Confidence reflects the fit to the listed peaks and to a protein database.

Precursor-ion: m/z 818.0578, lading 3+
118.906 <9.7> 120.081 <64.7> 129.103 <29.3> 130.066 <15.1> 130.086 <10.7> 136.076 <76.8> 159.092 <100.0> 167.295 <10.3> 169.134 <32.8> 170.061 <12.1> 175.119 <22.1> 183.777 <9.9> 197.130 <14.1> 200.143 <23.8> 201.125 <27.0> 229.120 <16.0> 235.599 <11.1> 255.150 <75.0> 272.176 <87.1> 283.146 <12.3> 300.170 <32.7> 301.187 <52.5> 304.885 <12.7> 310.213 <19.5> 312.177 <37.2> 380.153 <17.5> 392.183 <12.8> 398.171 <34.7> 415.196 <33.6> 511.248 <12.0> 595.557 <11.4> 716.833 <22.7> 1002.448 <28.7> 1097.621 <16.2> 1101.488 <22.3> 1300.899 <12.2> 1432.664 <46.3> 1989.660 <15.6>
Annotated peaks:
120.08,immonium F
136.08,immonium Y
159.09,immonium W
175.12,y1
201.13,internal SL
229.12,internal LD
272.18,a2
300.17,b2
392.18,internal DLY
415.20,b3
716.83,y12^2
1002.45,y8
1432.66,y12
Best hit: WLDLYESLPSFVHESQAM(ox)QR (strong)
From protein: Probable ATP-dependent helicase YpvA (ypvA, P50831); Location: 149-168; Protein's organism: Bacillus subtilis; Measured neutral mass: 2451.152 Da

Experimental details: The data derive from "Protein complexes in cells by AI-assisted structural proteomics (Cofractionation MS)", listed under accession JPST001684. Organism: Bacillus subtilis subsp. subtilis str. 168. The sample: strain: 168. Enzymatic digestion was performed using trypsin. The data come from Q Exactive.